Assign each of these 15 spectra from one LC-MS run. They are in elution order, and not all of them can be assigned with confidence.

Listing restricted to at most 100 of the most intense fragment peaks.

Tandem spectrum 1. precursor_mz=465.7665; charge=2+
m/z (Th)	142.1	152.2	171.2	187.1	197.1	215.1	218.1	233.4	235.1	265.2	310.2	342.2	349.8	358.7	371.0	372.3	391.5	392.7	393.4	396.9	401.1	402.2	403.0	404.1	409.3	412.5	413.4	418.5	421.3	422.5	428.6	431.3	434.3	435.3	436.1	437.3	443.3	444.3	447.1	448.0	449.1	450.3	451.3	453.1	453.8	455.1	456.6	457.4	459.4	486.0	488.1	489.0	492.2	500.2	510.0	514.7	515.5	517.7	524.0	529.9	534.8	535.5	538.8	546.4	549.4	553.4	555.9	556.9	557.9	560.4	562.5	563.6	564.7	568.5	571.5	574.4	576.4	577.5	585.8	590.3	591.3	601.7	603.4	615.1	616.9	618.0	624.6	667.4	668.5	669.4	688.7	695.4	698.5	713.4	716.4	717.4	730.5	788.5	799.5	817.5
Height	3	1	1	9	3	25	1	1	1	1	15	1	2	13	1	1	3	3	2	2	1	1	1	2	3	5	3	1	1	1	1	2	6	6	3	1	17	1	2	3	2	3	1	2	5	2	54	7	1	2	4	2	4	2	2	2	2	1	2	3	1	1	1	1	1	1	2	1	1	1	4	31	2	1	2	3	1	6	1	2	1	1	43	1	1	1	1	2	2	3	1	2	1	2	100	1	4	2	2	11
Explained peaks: a2 (187.1), b2-H2O (197.1), b2 (215.1), b3-H2O (310.2), y7²⁺ (358.7), y8²⁺ (409.3), b4 (443.3), b4 isotope (444.3), precursor-H2O²⁺ (456.6), b5 (500.2), y6 (603.4), y7 (716.4), y7 isotope (717.4), y8-H2O (799.5), y8 (817.5)
What it could be:
1. ITIN[Deamidated]GNVAK 99%

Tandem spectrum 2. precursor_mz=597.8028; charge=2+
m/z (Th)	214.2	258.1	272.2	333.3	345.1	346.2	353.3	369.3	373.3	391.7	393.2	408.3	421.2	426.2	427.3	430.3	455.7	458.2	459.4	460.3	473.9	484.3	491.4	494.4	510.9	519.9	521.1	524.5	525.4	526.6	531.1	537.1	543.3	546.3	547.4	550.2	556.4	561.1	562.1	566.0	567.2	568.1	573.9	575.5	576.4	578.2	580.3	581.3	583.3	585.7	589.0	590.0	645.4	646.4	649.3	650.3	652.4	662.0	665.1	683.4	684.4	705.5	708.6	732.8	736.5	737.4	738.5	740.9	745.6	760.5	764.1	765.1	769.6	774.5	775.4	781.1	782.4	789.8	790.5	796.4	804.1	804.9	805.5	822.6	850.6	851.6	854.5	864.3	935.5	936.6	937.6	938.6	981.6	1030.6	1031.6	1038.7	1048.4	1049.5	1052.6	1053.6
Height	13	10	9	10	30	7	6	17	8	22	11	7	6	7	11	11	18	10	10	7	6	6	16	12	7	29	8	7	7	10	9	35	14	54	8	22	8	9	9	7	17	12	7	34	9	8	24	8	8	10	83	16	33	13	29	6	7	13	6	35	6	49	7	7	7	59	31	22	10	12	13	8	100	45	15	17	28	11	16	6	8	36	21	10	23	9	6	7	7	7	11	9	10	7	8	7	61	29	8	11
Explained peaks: b3 (258.1), a4 (393.2), b4 (421.2), y4 (459.4), y5 (546.3), y5 isotope (547.4), b5 (550.2), precursor-H2O²⁺ (589.0), y6 (645.4), y6 isotope (646.4), b6 (649.3), b6 isotope (650.3), b7 (736.5), y7 (774.5), y7 isotope (775.4), b8 (864.3), b9 (935.5), y8 (937.6), b10-H2O (1030.6), b10 (1048.4), b10 isotope (1049.5), y9 (1052.6)
What it could be:
1. AADYEVSQAIK 99%

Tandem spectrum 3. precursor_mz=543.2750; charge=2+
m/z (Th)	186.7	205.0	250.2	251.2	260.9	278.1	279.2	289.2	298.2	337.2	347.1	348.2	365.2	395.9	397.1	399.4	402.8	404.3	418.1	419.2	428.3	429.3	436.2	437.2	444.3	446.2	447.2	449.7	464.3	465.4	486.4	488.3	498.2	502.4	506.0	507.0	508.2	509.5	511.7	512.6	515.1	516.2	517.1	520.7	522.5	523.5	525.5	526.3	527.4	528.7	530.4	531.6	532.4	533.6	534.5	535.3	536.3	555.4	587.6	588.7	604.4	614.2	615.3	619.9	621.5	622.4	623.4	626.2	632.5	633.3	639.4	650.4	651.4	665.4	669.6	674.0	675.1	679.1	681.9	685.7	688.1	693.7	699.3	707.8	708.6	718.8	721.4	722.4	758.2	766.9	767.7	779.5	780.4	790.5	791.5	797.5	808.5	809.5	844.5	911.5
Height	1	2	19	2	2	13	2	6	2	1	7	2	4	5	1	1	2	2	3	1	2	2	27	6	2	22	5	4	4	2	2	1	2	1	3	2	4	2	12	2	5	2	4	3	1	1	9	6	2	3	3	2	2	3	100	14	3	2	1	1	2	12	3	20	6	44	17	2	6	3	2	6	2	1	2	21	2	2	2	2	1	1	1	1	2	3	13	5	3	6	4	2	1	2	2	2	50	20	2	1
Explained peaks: a2 (250.2), b2 (278.1), y2 (289.2), b3-H2O (347.1), b3 (365.2), y3 (436.2), y3 isotope (437.2), b4-H2O (446.2), b4-H2O isotope (447.2), b4 (464.3), precursor-H2O²⁺ (534.5), y4 (535.3), y4 isotope (536.3), y5 (622.4), y5 isotope (623.4), b6 (650.4), b6 isotope (651.4), y6 (721.4), y6 isotope (722.4), y7 (808.5), y7 isotope (809.5)
What it could be:
1. [Carbamidomethyl]-GYSVSVFNR 55%

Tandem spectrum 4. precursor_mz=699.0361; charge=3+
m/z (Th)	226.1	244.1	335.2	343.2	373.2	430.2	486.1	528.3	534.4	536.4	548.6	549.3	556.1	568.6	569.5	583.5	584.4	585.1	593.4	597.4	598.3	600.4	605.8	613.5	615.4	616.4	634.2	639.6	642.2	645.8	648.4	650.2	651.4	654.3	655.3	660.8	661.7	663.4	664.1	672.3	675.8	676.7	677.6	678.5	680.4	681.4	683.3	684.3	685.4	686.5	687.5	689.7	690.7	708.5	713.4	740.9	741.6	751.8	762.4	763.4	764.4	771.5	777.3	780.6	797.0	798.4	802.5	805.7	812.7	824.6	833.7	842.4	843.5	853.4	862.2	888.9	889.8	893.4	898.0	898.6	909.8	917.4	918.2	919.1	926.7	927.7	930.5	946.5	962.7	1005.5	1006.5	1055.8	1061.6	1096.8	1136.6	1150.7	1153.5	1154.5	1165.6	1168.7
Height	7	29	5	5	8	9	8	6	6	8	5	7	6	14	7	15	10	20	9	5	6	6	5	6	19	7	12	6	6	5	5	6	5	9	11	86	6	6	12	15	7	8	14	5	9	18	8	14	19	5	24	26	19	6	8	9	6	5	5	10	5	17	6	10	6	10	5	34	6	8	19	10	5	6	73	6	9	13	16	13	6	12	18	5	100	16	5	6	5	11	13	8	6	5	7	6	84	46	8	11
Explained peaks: none made
What it could be: unknown

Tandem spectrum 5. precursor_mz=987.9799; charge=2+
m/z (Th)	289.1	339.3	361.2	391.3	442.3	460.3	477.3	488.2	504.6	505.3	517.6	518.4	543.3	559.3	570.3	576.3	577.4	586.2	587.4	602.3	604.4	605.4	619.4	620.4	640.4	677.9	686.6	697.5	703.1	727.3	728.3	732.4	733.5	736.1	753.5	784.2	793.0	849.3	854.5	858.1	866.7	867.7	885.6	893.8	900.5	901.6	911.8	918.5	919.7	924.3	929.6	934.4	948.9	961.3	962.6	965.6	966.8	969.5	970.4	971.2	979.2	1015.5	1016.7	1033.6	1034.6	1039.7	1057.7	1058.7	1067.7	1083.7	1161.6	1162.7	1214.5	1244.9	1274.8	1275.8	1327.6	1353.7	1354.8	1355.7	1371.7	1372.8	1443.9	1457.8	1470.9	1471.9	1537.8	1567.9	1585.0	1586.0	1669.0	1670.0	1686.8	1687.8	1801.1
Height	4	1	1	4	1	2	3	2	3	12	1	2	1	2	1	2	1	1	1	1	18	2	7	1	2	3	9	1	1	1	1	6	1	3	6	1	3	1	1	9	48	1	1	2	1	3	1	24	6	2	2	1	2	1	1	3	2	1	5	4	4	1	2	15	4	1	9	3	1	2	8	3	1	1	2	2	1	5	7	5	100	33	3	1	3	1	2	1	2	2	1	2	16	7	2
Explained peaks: y2 (289.1), b3 (391.3), a4 (477.3), b4 (505.3), b5 (604.4), b5 isotope (605.4), y5 (619.4), y5 isotope (620.4), y12²⁺ (686.6), y6 (732.4), y6 isotope (733.5), y13²⁺ (736.1), y14²⁺ (793.0), y15²⁺ (866.7), y8-NH3 (901.6), y8 (918.5), y16²⁺ (924.3), precursor-H2O²⁺ (979.2), y9 (1033.6), y9 isotope (1034.6), b9 (1057.7), b9 isotope (1058.7), y10 (1161.6), y10 isotope (1162.7), y11 (1274.8), y11 isotope (1275.8), y12-H2O (1353.7), y12-NH3 (1354.8), y12-NH3 isotope (1355.7), y12 (1371.7), y12 isotope (1372.8), y13 (1470.9), y13 isotope (1471.9), y14 (1585.0), y14 isotope (1586.0), b15 (1686.8), b15 isotope (1687.8)
What it could be:
1. [Carbamidomethyl]-ADFNVPLKDGEITNDNR 65%
2. AD[Carbamidomethyl]FNVPLKDGEITNDNR 5%

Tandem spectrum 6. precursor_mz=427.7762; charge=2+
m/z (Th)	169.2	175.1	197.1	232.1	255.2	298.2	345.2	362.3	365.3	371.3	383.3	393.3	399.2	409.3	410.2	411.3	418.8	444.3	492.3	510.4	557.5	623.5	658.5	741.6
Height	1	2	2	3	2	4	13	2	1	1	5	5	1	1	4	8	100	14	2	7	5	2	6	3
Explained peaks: none made
What it could be: no confident match

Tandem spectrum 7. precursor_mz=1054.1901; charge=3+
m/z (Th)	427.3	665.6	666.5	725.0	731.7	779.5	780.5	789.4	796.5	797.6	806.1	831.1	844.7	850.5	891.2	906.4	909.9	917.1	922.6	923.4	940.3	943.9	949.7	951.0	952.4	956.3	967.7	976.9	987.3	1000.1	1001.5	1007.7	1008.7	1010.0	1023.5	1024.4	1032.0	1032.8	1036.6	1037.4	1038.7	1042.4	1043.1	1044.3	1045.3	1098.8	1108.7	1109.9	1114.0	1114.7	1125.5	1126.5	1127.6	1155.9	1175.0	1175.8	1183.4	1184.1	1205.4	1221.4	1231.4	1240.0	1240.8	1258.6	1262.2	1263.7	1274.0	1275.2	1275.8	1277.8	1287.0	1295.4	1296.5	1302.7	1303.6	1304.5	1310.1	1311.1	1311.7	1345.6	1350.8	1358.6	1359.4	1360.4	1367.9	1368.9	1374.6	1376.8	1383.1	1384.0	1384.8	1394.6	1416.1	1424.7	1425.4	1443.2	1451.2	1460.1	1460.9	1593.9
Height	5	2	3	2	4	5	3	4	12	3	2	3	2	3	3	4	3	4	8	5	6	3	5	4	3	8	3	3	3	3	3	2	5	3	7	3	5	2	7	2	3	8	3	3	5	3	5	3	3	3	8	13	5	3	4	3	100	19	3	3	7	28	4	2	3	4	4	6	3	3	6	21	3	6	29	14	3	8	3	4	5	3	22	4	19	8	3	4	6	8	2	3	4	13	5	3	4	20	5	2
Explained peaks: b4 (427.3), b7 (796.5), b9 (1007.7), b21²⁺ or a10 (1126.5), y22²⁺ (1183.4), b22²⁺ (1184.1), y23²⁺ (1240.0), y24²⁺ (1303.6), y25²⁺ (1367.9), y26²⁺ (1424.7), y27²⁺ (1460.1)
What it could be:
1. NQALQQLPNFQTALNAANNEAN[Deamidated]KFGSNNK 15%
2. NQALQQLPNFQTALNAANNEANKFGSN[Deamidated]NK 15%
3. NQALQQLPNFQTALNAANN[Deamidated]EANKFGSNNK 15%
4. NQALQQLPNFQTALN[Deamidated]AANNEANKFGSNNK 15%

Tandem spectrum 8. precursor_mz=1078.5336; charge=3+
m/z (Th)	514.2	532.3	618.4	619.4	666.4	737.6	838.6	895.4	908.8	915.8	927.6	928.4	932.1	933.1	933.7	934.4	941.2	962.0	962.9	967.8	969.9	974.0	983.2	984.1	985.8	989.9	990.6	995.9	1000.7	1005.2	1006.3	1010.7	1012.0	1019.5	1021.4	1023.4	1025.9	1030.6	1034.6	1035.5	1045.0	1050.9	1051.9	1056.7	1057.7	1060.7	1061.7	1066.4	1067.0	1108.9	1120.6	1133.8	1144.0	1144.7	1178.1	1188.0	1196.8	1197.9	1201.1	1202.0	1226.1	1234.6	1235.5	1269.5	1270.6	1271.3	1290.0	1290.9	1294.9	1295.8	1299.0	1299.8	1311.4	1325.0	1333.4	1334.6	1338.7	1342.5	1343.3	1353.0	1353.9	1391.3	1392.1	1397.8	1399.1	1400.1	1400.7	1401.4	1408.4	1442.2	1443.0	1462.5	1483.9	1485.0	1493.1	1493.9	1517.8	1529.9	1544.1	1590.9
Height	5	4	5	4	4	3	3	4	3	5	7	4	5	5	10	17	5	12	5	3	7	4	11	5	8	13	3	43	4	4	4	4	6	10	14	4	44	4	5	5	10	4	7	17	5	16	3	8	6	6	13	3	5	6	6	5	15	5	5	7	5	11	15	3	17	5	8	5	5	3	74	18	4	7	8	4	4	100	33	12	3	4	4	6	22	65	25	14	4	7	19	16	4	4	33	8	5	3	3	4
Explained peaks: y7 (838.6), b18²⁺ (941.2), y27³⁺ (962.0), y8 (967.8), y17²⁺ (985.8), y28³⁺ (995.9), b20²⁺ (1019.5), y18²⁺ (1021.4), y29³⁺ (1045.0), b21-H2O²⁺ (1060.7), b22²⁺ (1133.8), y10 (1196.8), y10 isotope (1197.9), y22²⁺ (1234.6), y23²⁺ (1270.6), y24²⁺ (1299.0), y25-H2O²⁺ (1333.4), y25²⁺ (1342.5), y12 (1353.0), y12 isotope (1353.9), y26²⁺ (1399.1), b14 (1400.7), b28²⁺ (1462.5), y28²⁺ (1493.1), b15 (1529.9), y14 (1590.9)
What it could be:
1. TFTSLSGANDVVAHELTHGVTQETANLEYK picked at isotope +1 65%
2. TFTSLSGAN[Deamidated]DVVAHELTHGVTQETANLEYK 30%

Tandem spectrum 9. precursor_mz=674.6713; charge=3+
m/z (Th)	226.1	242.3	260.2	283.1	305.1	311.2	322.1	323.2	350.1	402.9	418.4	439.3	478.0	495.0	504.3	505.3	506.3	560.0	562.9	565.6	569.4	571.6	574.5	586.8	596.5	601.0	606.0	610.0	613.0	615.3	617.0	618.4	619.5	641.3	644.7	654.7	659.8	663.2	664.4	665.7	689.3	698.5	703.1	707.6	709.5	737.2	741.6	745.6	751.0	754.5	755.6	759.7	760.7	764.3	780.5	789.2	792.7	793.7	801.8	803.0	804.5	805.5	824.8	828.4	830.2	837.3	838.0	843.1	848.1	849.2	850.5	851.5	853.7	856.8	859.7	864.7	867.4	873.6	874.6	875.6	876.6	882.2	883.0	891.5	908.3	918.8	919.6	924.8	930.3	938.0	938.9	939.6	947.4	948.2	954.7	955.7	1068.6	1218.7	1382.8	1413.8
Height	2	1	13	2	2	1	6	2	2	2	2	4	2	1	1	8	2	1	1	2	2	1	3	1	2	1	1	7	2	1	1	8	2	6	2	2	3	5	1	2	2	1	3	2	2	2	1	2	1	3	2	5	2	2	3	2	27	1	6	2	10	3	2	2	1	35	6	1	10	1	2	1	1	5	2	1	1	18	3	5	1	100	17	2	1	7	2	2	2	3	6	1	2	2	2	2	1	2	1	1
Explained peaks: y2 (260.2), a2 (322.1), b9-H2O²⁺ (569.4), y5 (641.3), y6 (754.5), y6 isotope (755.6), y13-H2O²⁺ or y13-NH3²⁺ (792.7), y14²⁺ (837.3), b14²⁺ (882.2), y15²⁺ (918.8), y8 (954.7), y8 isotope (955.7)
What it could be:
1. WYAEK[Carbamidomethyl]DFASLLHEDLK 50%
2. WYAEKD[Carbamidomethyl]FASLLHEDLK 10%
3. WYAE[Carbamidomethyl]KDFASLLHEDLK 10%

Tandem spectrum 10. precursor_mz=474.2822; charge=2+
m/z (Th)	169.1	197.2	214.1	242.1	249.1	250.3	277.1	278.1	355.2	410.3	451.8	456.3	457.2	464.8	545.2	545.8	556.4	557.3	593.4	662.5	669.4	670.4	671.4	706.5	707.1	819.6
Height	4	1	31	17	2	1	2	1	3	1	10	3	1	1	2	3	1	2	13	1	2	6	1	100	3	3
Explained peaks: a2 (214.1), b2 (242.1), b3 (355.2), y5 (593.4), y6 (706.5), y7 (819.6)
What it could be:
1. [Carbamidomethyl]-AIIDIFAK 30%

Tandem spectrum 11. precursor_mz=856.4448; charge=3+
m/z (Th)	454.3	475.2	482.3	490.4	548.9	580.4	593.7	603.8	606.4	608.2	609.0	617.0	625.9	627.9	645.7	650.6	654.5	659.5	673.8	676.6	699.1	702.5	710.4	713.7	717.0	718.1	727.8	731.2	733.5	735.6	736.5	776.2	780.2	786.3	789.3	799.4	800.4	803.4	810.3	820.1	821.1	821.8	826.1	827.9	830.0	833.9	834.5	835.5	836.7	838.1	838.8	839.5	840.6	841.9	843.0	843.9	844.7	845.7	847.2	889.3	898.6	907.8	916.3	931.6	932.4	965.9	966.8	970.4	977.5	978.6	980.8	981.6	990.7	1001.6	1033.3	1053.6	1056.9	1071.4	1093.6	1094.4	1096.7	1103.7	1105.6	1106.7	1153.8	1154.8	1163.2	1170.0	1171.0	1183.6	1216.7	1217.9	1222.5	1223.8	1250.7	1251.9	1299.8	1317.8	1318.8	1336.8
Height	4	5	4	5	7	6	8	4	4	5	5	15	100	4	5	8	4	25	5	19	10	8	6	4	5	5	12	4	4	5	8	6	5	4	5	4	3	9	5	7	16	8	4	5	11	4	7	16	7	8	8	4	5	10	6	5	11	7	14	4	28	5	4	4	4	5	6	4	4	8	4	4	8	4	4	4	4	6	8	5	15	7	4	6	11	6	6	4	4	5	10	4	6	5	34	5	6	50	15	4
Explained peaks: y4 (490.4), y12-H2O²⁺ (617.0), y12²⁺ (625.9), b10²⁺ (659.5), y13²⁺ (676.6), b11-H2O²⁺ (699.1), y6 (702.5), b12²⁺ (736.5), b14²⁺ (835.5), y8 (898.6), y9-H2O (981.6), y10 (1096.7), b8 (1103.7), y11 (1153.8), y11 isotope (1154.8), b9 (1216.7), b9 isotope (1217.9), y12 (1250.7), y12 isotope (1251.9), b10 (1317.8), b10 isotope (1318.8)
What it could be:
1. MYYH[Carbamidomethyl]QPLLLTPGPTPVPDAIMR 30%
2. [Carbamidomethyl]-MYYHQPLLLTPGPTPVPDAIMR 30%
3. M[Carbamidomethyl]YYHQPLLLTPGPTPVPDAIMR 5%

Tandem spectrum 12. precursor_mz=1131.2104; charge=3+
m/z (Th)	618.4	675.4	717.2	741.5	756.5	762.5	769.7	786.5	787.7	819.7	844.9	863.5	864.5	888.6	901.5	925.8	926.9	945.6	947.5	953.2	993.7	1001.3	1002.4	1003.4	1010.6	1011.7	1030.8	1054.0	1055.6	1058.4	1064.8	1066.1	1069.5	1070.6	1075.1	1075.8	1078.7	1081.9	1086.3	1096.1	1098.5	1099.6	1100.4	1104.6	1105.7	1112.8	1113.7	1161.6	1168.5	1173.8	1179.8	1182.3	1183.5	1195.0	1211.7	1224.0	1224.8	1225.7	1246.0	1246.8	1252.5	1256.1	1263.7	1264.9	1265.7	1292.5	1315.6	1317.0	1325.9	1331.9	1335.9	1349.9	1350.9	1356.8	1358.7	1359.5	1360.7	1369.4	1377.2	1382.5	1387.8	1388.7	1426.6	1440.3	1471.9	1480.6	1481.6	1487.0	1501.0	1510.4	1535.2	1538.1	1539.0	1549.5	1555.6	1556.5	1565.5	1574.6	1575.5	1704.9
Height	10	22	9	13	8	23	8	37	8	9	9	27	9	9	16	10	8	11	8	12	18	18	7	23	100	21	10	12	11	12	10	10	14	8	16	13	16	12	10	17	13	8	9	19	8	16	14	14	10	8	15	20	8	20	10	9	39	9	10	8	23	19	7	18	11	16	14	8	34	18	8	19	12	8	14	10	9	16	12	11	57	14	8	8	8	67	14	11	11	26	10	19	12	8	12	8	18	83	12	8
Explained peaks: y6 (618.4), y7 (675.4), b7 (741.5), y8 (762.5), y9 (863.5), y9 isotope (864.5), b8 (888.6), b18²⁺ or b9 (1003.4), y10 (1010.6), y10 isotope (1011.7), y12 (1224.8), y12 isotope (1225.7), y24²⁺ (1325.9), b12 (1331.9), y13 (1387.8), y13 isotope (1388.7), y27-H2O²⁺ (1471.9), y27²⁺ (1480.6), b28²⁺ (1510.4), b29²⁺ or b14 (1574.6)
What it could be:
1. TSQDPVIFDSQIKDN[Deamidated]DTVYTIFTSGSTGEPK 40%
2. TSQDPVIFDSQ[Deamidated]IKDNDTVYTIFTSGSTGEPK 25%

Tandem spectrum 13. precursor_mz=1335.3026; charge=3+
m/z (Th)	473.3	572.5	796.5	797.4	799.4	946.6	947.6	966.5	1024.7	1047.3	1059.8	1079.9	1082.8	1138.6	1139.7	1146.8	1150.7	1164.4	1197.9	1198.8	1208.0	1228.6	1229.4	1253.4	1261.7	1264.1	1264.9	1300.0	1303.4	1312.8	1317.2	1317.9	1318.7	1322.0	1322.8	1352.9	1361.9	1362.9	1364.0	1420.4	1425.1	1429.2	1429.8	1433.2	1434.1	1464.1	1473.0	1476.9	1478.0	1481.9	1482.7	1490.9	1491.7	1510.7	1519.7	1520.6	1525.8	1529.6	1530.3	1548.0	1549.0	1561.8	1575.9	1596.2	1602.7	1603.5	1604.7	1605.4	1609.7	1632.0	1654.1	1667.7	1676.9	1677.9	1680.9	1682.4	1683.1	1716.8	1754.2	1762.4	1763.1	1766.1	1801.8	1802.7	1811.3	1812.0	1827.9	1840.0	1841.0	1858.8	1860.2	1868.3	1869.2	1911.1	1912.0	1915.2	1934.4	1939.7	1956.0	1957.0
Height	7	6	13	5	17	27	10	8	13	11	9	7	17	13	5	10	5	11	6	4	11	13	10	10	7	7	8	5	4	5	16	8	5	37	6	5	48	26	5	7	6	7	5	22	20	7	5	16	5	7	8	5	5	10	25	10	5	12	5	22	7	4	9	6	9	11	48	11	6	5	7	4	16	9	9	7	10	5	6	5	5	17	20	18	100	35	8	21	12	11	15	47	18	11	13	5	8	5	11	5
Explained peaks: y4 (473.3), y5 (572.5), b7 (796.5), b7 isotope (797.4), y8 or y22³⁺ (799.4), y9 (946.6), y9 isotope (947.6), b9 (966.5), y19²⁺ (1024.7), y10 (1059.8), b11 (1138.6), b11 isotope (1139.7), y11 (1146.8), y34³⁺ (1208.0), b22²⁺ (1229.4), y23-H2O²⁺ (1253.4), b24²⁺ (1322.0), y13 (1361.9), y13 isotope (1362.9), b26²⁺ (1429.8), y14 (1476.9), y14 isotope (1478.0), b14 (1481.9), y28²⁺ (1519.7), b28²⁺ (1529.6), y15 (1548.0), y15 isotope (1549.0), b29²⁺ (1603.5), y30²⁺ (1604.7), b15 (1609.7), b30²⁺ (1632.0), y16 (1676.9), y16 isotope (1677.9), b16 (1680.9), y32²⁺ (1683.1), b32²⁺ (1716.8), y33²⁺ (1763.1), b34²⁺ (1801.8), y34²⁺ (1811.3), b17 (1827.9), y17 (1840.0), y17 isotope (1841.0), b35²⁺ (1858.8), y35²⁺ (1868.3), y18 (1911.1), y18 isotope (1912.0)
What it could be:
1. HMNPC[Carbamidomethyl]GVGIGDTIEQAFQ[Deamidated]HAYEADSQSIFGGIVALNR 45%
2. HMNPC[Carbamidomethyl]GVGIGDTIEQAFQHAYEADSQSIFGGIVALNR picked at isotope +1 30%
3. HMNPC[Carbamidomethyl]GVGIGDTIEQAFQHAYEADSQ[Deamidated]SIFGGIVALNR 10%
4. HMNPC[Carbamidomethyl]GVGIGDTIEQ[Deamidated]AFQHAYEADSQSIFGGIVALNR 5%

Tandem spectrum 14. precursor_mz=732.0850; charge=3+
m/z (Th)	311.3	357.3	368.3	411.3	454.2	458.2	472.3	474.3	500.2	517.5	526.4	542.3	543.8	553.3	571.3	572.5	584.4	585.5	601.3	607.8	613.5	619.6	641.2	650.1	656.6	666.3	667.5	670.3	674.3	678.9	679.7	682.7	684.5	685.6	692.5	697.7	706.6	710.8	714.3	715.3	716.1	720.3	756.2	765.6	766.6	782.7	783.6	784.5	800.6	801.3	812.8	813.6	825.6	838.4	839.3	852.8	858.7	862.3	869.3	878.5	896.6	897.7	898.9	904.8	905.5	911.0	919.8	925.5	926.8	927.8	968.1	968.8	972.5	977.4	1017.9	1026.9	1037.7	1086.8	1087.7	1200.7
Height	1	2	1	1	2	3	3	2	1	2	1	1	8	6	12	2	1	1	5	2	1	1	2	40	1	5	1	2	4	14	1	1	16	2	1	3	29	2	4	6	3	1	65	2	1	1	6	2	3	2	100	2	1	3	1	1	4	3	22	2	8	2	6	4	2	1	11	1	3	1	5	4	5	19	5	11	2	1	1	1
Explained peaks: b4 (357.3), b5 (458.2), y4 (474.3), b6-H2O (553.3), b6 (571.3), b6 isotope (572.5), y11²⁺ (650.1), y18-H2O³⁺ (678.9), b7 (684.5), b7 isotope (685.6), y12²⁺ (706.6), y13²⁺ (756.2), b8 (783.6), b8 isotope (784.5), y14²⁺ (812.8), y15²⁺ (869.3), b9 (896.6), b9 isotope (897.7), y16²⁺ (919.8), y17-H2O²⁺ (968.1), y17²⁺ (977.4), y18²⁺ (1026.9)
What it could be:
1. AAVDTLIVIPN[Deamidated]DRLLDIVDK 90%

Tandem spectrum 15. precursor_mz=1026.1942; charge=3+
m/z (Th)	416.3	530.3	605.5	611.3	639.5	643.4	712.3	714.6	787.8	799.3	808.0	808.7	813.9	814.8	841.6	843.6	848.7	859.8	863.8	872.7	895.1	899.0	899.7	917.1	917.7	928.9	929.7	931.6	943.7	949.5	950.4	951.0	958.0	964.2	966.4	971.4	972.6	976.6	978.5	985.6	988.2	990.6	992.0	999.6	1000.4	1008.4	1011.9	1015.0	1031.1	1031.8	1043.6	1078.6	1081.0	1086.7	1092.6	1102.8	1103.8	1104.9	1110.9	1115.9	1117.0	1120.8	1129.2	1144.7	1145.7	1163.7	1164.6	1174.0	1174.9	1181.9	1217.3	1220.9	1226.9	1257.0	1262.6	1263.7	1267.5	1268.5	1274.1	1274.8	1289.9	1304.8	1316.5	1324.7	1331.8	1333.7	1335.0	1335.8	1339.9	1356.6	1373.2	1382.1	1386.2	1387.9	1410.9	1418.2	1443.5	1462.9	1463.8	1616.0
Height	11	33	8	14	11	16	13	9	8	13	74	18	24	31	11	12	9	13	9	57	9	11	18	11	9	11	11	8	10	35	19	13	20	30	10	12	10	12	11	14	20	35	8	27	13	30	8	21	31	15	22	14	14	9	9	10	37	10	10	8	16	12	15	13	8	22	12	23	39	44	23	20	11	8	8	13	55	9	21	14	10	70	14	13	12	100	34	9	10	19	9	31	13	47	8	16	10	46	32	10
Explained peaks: y3 (416.3), y4 (530.3), y5 (643.4), y6 (714.6), y14²⁺ (808.0), y7 (843.6), y15²⁺ (872.7), y17²⁺ (958.0), y8 (990.6), y18²⁺ (1031.1), y19²⁺ (1081.0), y9-NH3 (1086.7), y9 (1103.8), y9 isotope (1104.9), b11 (1163.7), b11 isotope (1164.6), y21²⁺ (1174.0), b22²⁺ (1181.9), y22²⁺ (1217.3), y23²⁺ or b24²⁺ (1274.1), y11 (1289.9), b13 (1333.7), b26²⁺ (1387.9), b14 (1462.9), b14 isotope (1463.8)
What it could be:
1. [Carbamidomethyl]-SGSIELSDAVFGIEPNNSVLFEAINLQR 20%
2. SGSIELSD[Carbamidomethyl]AVFGIEPNNSVLFEAINLQR 20%
3. SGSIE[Carbamidomethyl]LSDAVFGIEPNNSVLFEAINLQR 5%

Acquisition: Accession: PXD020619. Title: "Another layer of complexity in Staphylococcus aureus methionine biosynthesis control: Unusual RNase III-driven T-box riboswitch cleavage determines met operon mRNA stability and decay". Organism of origin: Staphylococcus aureus subsp. aureus str. Newman. Conditions of this sample: strain: Newman; material: cells; medium: chemically defined medium without methionine; treatment: methionine addition after methionine deprivation; dose: 10 mM methionine; time: 240 min after methionine addition; method: Orbitrap Elite, label-free. The peptides come from proteins digested with trypsin. Precursors were fragmented using CID. The fragment scans are low resolution (about ±0.5 m/z).